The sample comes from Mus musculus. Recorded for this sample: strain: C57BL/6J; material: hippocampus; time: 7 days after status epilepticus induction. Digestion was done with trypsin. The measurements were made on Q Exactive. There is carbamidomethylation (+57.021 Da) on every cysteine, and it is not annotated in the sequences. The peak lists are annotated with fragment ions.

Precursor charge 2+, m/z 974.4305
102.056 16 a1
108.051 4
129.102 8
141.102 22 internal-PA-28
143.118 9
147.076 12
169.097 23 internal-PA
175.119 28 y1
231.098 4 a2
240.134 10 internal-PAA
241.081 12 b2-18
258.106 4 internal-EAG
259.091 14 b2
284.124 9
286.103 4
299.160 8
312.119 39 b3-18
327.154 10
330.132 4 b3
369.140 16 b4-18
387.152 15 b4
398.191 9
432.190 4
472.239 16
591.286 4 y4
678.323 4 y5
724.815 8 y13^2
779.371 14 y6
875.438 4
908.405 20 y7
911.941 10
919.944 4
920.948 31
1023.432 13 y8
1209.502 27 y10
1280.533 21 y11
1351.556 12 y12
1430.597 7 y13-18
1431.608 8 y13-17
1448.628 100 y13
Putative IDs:
1. EEAGLPAAGEDETSWTER - 0.99
Formula: C81H122N22O34
Precursor error: -1.5 ppm
Backbone bonds with an ion: 13 of 17
Taxon: Mus musculus
Precursor neutral mass: 1946.846 Da
Order taken from the database: G9-E10, W15-E17